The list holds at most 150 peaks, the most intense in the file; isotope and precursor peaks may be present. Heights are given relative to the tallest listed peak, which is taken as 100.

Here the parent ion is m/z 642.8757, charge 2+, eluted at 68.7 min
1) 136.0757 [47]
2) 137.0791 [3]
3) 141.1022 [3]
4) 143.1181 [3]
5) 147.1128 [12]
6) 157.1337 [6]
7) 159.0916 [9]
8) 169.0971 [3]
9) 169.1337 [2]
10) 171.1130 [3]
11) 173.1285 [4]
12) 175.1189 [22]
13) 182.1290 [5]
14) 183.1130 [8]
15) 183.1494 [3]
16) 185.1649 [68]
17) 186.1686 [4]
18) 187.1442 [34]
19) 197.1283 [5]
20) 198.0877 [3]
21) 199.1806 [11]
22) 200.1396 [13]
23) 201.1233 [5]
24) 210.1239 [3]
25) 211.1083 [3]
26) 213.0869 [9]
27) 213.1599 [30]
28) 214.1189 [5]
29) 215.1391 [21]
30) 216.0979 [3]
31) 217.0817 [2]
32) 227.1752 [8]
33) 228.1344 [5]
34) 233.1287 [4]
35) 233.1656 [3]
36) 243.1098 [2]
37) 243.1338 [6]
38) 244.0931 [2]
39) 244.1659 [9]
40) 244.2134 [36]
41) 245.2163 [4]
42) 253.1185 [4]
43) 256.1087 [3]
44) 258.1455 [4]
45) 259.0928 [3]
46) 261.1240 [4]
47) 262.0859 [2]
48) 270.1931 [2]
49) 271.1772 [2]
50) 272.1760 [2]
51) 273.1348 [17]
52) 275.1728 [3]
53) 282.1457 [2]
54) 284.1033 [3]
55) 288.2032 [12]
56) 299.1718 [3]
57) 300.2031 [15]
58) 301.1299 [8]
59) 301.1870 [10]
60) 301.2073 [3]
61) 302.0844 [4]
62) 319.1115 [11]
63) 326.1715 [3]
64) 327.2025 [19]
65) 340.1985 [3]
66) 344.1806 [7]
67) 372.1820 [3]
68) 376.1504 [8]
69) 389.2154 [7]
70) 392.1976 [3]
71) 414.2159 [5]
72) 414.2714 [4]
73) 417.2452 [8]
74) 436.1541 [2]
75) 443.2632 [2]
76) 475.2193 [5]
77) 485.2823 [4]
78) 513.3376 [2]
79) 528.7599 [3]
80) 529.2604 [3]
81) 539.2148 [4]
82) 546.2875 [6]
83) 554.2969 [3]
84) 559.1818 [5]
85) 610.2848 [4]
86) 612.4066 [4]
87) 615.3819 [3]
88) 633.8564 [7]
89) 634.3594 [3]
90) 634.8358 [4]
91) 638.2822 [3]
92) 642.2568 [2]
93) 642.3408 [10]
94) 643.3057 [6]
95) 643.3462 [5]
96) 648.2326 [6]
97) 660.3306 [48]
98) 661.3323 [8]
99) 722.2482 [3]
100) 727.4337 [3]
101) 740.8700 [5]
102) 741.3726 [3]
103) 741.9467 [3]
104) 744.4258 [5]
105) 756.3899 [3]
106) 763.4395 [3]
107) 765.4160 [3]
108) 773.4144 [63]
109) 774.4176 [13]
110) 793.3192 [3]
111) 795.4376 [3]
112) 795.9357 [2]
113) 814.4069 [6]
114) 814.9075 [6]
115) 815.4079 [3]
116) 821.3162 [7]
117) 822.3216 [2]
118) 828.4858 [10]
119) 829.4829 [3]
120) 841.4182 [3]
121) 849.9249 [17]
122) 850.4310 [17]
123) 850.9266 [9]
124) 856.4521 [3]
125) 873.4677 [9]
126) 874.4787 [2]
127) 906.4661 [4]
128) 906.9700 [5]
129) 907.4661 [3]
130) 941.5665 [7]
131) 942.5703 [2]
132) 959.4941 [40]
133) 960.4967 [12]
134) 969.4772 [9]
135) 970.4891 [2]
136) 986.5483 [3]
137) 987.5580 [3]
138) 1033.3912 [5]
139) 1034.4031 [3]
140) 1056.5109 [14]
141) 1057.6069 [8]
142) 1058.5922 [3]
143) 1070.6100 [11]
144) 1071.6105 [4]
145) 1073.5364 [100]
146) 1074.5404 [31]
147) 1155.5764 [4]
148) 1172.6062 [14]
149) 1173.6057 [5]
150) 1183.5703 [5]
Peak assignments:
ion	m/z
y1	147.11
y2	244.17
y3	301.19
y4	414.27
y5	513.34
y6	612.41
y7	727.43
y8	828.49
y9	941.57
y10	1070.61
b2	215.14
b3	344.18
b2-H2O	197.13
b3-H2O	326.17
a2	187.14
y8 isotope	829.48
y9 isotope	942.57
y10 isotope	1071.61
Assignment: TLEITDVVIGPK (0.90)
Backbone bonds with an ion: 10 of 11; From protein: SMP-LTD domain-containing protein (EHI_192750, C4M915); Protein positions: 308-319; Organism: Entamoeba histolytica; Measured neutral mass: 1283.737 Da; Order not shown by the fragments: T1-L2
Likely interfering peptide: IVNWLNEEIR, charge 2, m/z 643.35; its peaks: y1 175.12, b2 213.16, y2 288.20, b3 327.20, y3 417.25, y4 546.29, y5 660.33, y6 773.41, y7 959.49, y8 1073.54, y9 1172.61

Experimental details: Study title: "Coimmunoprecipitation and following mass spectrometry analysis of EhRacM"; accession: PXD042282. The sample was prepared from Entamoeba histolytica HM-1:IMSS. Protease for the digest: trypsin. Measured on Orbitrap Fusion Lumos.